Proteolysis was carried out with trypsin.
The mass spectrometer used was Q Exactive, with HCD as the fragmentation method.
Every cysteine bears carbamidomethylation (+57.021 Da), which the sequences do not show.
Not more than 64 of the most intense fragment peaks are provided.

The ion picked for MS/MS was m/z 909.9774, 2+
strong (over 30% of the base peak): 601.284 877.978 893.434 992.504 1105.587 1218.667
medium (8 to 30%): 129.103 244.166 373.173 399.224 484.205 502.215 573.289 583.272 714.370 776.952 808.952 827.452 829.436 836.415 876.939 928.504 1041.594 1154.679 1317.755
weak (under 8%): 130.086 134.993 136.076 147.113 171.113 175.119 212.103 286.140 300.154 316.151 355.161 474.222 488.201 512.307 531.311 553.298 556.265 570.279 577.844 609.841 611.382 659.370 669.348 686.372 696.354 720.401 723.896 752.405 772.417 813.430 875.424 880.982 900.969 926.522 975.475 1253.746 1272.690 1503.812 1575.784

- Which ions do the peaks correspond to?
  y_1 +K 147.113; y_2 +P 244.166; y_4 +RM 531.311; y_7 +GM[Oxidation]T 836.415; y_8 +G 893.434; y_9 +V 992.504; y_10 +L 1105.587; y_10++ 553.298; y_11 +I 1218.667; y_11++ 609.841; y_12++ +V 659.370; y_13++ +E 723.896; y_14 +G 1503.812; y_14++ 752.405; y_15++ +I 808.952; b_3 +SDI 316.151; b_4 +G 373.173; b_5 +E 502.215; b_6 +V 601.284; b_7 +I 714.370; b_8 +L 827.452; b_9 +V 926.522; b_15 1575.784; y_1-H2O 129.103; y_1-NH3 130.086; y_7-CH4SO 772.417; y_8-CH4SO 829.436; y_8-H2O 875.424; y_9-CH4SO 928.504; y_9-NH3 975.475; y_10-CH4SO 1041.594; y_11-CH4SO 1154.679; y_11-CH4SO++ 577.844; y_12-CH4SO 1253.746; y_15-CH4SO++ 776.952; b_4-H2O 355.161; b_5-H2O 484.205; b_6-H2O 583.272; b_7-H2O 696.354; a_5 474.222; a_6 573.289; a_7 686.372; precursor-CH4SO++ 877.978; precursor-H2O++ 900.969; IG internal 171.113; DIG internal 286.140; IGE internal 300.154; IGEV internal 399.224

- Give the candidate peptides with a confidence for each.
  1. SDIGEVILVGGM[Oxidation]TRMPK, probability 95%